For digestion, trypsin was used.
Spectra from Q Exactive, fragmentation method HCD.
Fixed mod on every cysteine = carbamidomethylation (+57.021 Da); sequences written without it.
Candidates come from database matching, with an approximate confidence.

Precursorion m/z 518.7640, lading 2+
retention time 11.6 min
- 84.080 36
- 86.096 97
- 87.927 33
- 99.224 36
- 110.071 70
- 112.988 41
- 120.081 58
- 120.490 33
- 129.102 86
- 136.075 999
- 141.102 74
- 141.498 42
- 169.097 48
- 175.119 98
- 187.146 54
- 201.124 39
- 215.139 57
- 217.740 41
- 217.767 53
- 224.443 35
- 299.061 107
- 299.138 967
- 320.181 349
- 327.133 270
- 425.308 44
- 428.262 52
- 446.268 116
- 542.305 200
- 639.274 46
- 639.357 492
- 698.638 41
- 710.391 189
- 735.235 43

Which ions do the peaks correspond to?
175.119  y1
428.262  y4
542.305  y6
639.357  y7
320.181  y7++
710.391  y8
327.133  b2
299.138  a2
141.102  internal-AP-CO
169.097  internal-AP
136.075  Y immonium

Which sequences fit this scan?
YYAPGGPGVR, 0.99

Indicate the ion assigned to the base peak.
That's Y immonium at m/z 136.075, in other words the immonium ion of tyrosine.

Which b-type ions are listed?
b2.

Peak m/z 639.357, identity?
mz=639.357; ion=y7; description=the last 7 residues (PGGPGVR), charge 1+